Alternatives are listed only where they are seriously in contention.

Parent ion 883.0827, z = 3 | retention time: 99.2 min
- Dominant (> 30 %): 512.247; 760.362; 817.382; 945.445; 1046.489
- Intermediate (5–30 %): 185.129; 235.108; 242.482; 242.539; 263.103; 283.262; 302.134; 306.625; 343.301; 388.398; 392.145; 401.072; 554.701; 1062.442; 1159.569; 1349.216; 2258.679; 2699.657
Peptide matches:
  IATEASFFSFGTNDLTQGTFSYSR (prob. 90%)
Formula: C119H171N29O40 | Calculated monoisotopic mass: 2646.2238 Da | Mass error: +0.9 ppm | Matched intensity: 57% | Bond coverage: 7 of 23 | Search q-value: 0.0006 | Order taken from the database: I1-A2, T3-D14, T19-F20, S21-R24
Fragment ions: b2 at 185.129, int. SF at 235.108, int. ATE at 302.134, y4 at 512.247, y6 at 760.362, y7 at 817.382, y8 at 945.445, y9 at 1046.489, y10 at 1159.569

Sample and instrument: Species of origin: Entamoeba histolytica HM-1:IMSS. The sample: strain: HM-1:IMSS; material: trophozoites; genotype: empty vector (pEhEx-HA mock); treatment: DSP crosslinking; medium: BIS medium; extract: anti-HA co-immunoprecipitation eluate. Cleaved with trypsin. The data come from Orbitrap Fusion Lumos.